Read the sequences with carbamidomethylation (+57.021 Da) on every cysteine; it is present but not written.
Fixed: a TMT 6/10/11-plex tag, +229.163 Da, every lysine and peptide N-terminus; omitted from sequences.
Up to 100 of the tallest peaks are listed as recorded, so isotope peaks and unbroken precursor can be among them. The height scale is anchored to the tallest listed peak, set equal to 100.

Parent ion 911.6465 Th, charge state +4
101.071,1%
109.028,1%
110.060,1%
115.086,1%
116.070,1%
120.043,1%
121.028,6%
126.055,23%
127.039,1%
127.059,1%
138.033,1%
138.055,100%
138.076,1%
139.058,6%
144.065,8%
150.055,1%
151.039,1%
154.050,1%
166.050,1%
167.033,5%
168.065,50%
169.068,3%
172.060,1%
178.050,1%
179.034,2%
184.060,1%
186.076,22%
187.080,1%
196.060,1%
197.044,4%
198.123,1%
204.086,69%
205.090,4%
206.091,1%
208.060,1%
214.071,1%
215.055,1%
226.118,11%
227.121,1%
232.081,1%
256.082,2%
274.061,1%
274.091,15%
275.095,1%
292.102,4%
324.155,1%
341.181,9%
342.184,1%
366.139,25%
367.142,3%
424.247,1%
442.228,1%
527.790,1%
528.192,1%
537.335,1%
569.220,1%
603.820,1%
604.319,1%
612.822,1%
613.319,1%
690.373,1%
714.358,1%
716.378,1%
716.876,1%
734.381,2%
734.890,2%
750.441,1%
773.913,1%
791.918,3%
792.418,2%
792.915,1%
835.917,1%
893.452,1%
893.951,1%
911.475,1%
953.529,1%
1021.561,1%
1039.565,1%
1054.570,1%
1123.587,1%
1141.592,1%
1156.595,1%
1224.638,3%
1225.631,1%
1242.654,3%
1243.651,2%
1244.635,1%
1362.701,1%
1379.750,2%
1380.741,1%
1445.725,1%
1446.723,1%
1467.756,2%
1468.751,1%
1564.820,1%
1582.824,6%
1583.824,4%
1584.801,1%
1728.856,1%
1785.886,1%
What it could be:
- GHLNVTSTPQP carrying about 2264 Da of N-glycan of unsettled composition (fairly confident, 90%)
Observed mass: 3642.557 Da
Fragment assignments: immonium Q 101.071, y1 116.070, HexNAc fragment 138.055, HexNAc fragment iso1 139.058, HexNAc fragment 144.065, HexNAc-2H2O 168.065, HexNAc-2H2O iso1 169.068, HexNAc-H2O 186.076, HexNAc-H2O iso1 187.080, HexNAc 204.086, HexNAc iso1 205.090, HexNAc iso2 206.091, y2-H2O 226.118, y2-H2O iso1 227.121, y3-NH3 324.155, y3 341.181, y3 iso1 342.184, HexHexNAc 366.139, HexHexNAc iso1 367.142, y4 442.228, b3 537.335, Y1++ 791.918, Y1++ iso1 792.418, Y1++ iso2 792.915, Y0 1379.750, Y1 1582.824, Y1 iso1 1583.824

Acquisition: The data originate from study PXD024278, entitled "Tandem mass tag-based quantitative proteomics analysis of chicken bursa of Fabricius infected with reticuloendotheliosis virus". Taxon: Gallus gallus. Conditions of this sample: strain: specific-pathogen-free chicken; material: bursa of Fabricius; fraction: 5. For digestion, trypsin was used. Precursors were fragmented using HCD; instrument: Q Exactive Plus.